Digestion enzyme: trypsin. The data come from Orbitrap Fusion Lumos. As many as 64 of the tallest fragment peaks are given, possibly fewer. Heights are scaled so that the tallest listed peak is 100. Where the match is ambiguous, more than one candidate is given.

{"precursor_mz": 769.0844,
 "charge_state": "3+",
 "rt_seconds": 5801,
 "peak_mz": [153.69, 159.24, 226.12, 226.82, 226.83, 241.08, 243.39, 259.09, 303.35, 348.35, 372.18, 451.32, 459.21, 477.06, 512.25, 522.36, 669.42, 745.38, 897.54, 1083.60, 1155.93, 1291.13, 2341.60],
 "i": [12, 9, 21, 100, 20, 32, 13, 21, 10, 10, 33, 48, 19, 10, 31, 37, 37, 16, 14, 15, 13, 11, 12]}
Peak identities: y1 +K[TMTpro] at 451.32 | y2 +A at 522.36 | y3 +F at 669.42 | y5 +DI at 897.54 | y6 +W at 1083.60 | b2 +[Acetyl]-SE at 259.09 | b3 +L at 372.18 | b4 +S at 459.21 | b2-H2O at 241.08 | internal PQ at 226.12 | internal PLWD at 512.25
First choice: [Acetyl]-SELSQLSPQPLWDIFAK[TMTpro]
Probability: 99%
Precursor error: -0.5 ppm | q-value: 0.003 | Measured neutral mass: 2304.231 Da | Stretches of unproven order: S1-E2, Q5-L11, D13-I14